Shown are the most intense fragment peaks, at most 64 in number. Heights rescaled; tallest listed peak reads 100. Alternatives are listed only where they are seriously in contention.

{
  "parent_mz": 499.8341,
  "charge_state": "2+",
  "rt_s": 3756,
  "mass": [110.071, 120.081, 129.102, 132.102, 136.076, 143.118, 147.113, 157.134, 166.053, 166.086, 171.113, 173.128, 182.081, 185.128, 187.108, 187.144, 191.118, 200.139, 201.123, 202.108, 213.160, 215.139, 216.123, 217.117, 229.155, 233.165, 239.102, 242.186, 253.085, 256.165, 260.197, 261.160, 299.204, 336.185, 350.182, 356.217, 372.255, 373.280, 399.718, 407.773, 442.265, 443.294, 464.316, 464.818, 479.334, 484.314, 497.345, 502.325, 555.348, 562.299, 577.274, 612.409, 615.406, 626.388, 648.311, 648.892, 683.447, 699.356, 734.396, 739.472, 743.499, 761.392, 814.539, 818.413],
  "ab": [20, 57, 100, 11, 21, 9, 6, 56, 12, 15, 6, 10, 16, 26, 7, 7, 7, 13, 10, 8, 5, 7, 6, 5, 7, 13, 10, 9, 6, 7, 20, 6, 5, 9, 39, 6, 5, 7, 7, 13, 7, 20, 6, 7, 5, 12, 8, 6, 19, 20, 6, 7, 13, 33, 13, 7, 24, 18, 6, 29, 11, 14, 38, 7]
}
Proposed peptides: {"ALAKIEIKL": "99%"}
Molecular formula: C47H87N11O12
Calculated monoisotopic mass: 997.6536 Da
Explained intensity: 35%
Backbone bonds with an ion: 8 of 8
Residues whose order the peaks leave open: none
Assignments:
ion	m/z
y1	132.10
a2	157.13
b2	185.13
y2-H2O	242.19
b3	256.17
y2	260.20
y5-H2O 2+	299.20
int(IEI)	356.22
y6 2+	372.26
y3	373.28
y7 2+	407.77
int(AKIE)	442.27
y8 2+	464.32
b5-H2O	479.33
y4-H2O	484.31
b5	497.35
y4	502.33
y5	615.41
b6	626.39
b7	739.47
y6	743.50
y7	814.54

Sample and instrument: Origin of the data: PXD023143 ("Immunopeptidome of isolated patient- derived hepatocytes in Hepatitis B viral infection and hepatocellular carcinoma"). Sample origin: Homo sapiens. Was there a digestion step? No, the peptides were measured without protease treatment. Tandem mass spectra were obtained on Orbitrap Fusion Lumos by means of HCD fragmentation.